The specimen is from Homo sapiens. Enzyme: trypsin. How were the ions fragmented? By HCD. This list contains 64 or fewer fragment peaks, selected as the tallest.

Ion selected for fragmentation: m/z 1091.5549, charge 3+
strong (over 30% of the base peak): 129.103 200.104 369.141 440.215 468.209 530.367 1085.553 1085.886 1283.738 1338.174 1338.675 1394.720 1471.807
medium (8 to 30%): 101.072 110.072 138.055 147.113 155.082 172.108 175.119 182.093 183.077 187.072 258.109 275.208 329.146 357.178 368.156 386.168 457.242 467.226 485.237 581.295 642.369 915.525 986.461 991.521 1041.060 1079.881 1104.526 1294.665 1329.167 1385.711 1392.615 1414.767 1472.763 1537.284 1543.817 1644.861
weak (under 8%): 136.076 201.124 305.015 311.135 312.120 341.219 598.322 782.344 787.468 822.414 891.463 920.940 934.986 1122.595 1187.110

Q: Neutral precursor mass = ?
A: 3271.643 Da [(m/z − 1.00728) × 3].

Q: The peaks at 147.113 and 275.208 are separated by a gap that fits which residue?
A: It works out to 128.095, which fits lysine (K) (residue mass 128.095).

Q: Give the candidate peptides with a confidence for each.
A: QAEGVLSSQEYVLSHTEMPGTLQAADAAIKK
How sure: very high, 99%

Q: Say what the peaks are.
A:
* 147.113 = y1
* 275.208 = y2
* 530.367 = y5
* 787.468 = y8
* 915.525 = y9
* 1283.738 = y13
* 642.369 = y13++
* 1414.767 = y14
* 1543.817 = y15
* 1644.861 = y16
* 891.463 = y17++
* 934.986 = y18++
* 991.521 = y19++
* 1041.060 = y20++
* 1122.595 = y21++
* 1187.110 = y22++
* 1294.665 = y24++
* 1338.174 = y25++
* 1394.720 = y26++
* 1472.763 = y28++
* 1537.284 = y29++
* 200.104 = b2
* 329.146 = b3
* 386.168 = b4
* 485.237 = b5
* 598.322 = b6
* 129.103 = y1-H2O
* 1329.167 = y25-H2O++
* 1385.711 = y26-H2O++
* 182.093 = b2-H2O
* 183.077 = b2-NH3
* 311.135 = b3-H2O
* 312.120 = b3-NH3
* 368.156 = b4-H2O
* 369.141 = b4-NH3
* 467.226 = b5-H2O
* 468.209 = b5-NH3
* 581.295 = b6-NH3
* 920.940 = b17-H2O++
* 986.461 = b18-H2O++
* 101.072 = a1
* 172.108 = a2
* 457.242 = a5
* 1085.553 = prec-H2O+++
* 1085.886 = prec-NH3+++
* 155.082 = internal PG
* 187.072 = internal EG
* 201.124 = internal LS
* 258.109 = internal QE
* 357.178 = internal AEGV
* 110.072 = imm(H)
* 136.076 = imm(Y)
* 1338.675 = y25++ iso1

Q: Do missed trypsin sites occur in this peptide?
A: The enzyme failed to cut after K30, giving a count of 1.

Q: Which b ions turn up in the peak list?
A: b2, b3, b4, b5 and b6.